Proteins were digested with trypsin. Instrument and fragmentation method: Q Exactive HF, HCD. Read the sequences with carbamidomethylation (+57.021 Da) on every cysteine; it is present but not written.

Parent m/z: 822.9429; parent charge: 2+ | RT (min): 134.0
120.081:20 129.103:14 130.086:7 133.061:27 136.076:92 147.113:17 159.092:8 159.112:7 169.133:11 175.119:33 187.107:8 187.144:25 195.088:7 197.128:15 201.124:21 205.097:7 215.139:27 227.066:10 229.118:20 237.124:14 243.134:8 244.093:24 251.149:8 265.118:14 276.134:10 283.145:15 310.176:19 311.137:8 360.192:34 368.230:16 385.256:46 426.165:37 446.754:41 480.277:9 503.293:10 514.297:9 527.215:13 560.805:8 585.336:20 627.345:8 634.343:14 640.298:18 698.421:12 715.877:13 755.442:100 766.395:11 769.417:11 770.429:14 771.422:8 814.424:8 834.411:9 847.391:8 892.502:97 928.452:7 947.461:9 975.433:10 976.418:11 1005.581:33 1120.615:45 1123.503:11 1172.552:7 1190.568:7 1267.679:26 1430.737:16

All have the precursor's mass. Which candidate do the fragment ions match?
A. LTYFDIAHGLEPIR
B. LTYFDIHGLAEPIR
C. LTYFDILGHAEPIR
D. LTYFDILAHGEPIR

B, LTYFDIHGLAEPIR. Matching the b and y ions to the spectrum gives 16 for A, 20 for B, 17 for C and 16 for D.

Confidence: 99%
Labelled peaks:
120.081	imm F
136.076	imm Y
175.119	y1
187.144	a2
195.088	internal HG
197.128	b2-H2O
201.124	internal DI-CO
215.139	b2
229.118	internal DI
237.124	internal TY-CO
251.149	internal IH
265.118	internal TY
283.145	internal YF-CO
311.137	internal YF
360.192	b3-H2O
368.230	y3-NH3
385.256	y3
426.165	internal YFD
446.754	y8^2
503.293	y9^2
514.297	y4
527.215	internal TYFD
560.805	y10^2
585.336	y5
634.343	y11^2
640.298	b5
698.421	y6
715.877	y12^2
755.442	y7
766.395	y13^2
814.424	precursor-NH3^2
892.502	y8
947.461	b8
1005.581	y9
1120.615	y10
1267.679	y11
1430.737	y12